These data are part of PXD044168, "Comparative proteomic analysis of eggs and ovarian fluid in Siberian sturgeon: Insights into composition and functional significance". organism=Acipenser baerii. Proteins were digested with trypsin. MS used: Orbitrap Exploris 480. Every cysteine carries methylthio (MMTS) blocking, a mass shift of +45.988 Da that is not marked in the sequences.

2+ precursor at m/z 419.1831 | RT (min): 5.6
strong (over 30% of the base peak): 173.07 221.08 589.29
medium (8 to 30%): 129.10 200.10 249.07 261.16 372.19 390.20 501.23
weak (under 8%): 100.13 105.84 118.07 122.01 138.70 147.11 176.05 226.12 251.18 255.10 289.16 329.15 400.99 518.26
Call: CVAQENK
Estimated probability: 0.99
Modified residues: only the fixed ones; Precursor mass error: -0.5 ppm; Share of listed intensity explained: 81%; Bond coverage: 5 of 6; Measured neutral mass: 836.352 Da; Order taken from the database: C1-V2
What each peak is: 122.01 a1 | 129.10 y1-18 | 147.11 y1 | 200.10 int(AQ) | 221.08 a2 | 249.07 b2 | 261.16 y2 | 329.15 int(AQE) | 372.19 y3-18 | 390.20 y3 | 501.23 y4-17 | 518.26 y4 | 589.29 y5